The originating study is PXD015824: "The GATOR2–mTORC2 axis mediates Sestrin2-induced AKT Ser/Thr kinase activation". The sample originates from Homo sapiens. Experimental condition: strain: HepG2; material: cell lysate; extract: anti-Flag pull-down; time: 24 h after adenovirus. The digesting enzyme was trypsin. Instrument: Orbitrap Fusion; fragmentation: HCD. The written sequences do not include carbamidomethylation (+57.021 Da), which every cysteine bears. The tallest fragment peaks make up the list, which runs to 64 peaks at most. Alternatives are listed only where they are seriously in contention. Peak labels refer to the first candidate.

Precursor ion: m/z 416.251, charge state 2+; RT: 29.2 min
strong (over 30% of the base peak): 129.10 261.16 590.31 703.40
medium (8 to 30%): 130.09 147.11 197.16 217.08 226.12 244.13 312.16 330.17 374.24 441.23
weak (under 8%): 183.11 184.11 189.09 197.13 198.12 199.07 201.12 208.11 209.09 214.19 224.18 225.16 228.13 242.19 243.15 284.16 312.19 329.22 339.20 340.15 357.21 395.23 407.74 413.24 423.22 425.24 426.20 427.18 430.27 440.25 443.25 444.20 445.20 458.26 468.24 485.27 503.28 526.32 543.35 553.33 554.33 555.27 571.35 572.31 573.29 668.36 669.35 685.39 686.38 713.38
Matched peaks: 147.11: y1, 261.16: y2, 374.24: y3, 503.28: y4, 590.31: y5, 703.40: y6, 242.19: b2, 329.22: b3, 458.26: b4, 571.35: b5, 685.39: b6, 129.10: y1-H2O, 130.09: y1-NH3, 243.15: y2-H2O, 244.13: y2-NH3, 357.21: y3-NH3, 485.27: y4-H2O, 572.31: y5-H2O, 573.29: y5-NH3, 686.38: y6-NH3, 224.18: b2-H2O, 225.16: b2-NH3, 312.19: b3-NH3, 440.25: b4-H2O, 441.23: b4-NH3, 553.33: b5-H2O, 668.36: b6-NH3, 214.19: a2, 430.27: a4, 543.35: a5, 407.74: parent-NH3(2+), 183.11: int LS-H2O, 189.09: int SE-CO, 199.07: int SE-H2O, 201.12: int LS, 217.08: int SE, 228.13: int IN, 312.16: int LSE-H2O, 330.17: int LSE, 443.25: int LSEI
Assignment: KLSEINK (confident)
PTMs: none; Formula: C36H66N10O12; Calculated mass: 830.4862 Da; Bonds covered: 6 of 6; Organism: Homo sapiens; Neutral mass: 830.487 Da